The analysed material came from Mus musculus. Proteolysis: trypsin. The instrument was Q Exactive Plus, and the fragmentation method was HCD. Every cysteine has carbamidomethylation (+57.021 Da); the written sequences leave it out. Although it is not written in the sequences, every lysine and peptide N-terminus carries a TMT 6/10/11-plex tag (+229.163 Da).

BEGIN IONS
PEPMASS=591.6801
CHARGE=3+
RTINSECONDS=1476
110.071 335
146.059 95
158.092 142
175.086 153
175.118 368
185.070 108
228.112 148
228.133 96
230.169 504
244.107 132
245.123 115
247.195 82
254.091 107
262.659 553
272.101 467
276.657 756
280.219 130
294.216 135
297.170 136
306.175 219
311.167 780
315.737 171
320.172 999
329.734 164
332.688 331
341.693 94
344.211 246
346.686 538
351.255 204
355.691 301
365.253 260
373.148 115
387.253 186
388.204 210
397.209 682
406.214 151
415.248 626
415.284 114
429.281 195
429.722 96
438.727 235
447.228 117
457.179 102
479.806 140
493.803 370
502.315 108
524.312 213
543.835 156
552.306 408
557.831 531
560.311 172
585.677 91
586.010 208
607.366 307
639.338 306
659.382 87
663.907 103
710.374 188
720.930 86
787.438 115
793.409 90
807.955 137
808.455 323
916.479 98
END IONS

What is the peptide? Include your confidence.
KAAQEQVLNASR (confidence 99%)

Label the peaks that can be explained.
y1-NH3 (158.092), y1 (175.118), cleaved tag (230.169), y2-NH3 (245.123), b1^2 (294.216), b2^2 (329.734), b3^2 (365.253), b4^2 (429.281), y4 (447.228), b5^2 (493.803), b6^2 (557.831), y5 (560.311), precursor-H2O^3 (585.677), precursor-NH3^3 (586.010), b7^2 (607.366), y6 (659.382), b8^2 (663.907), b9^2 (720.930), y7 (787.438), y8 (916.479)

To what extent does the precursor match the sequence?
Calculation gives m/z 591.6843, hence an error of -7.1 ppm.

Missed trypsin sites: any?
Total missed: 1 (after K1).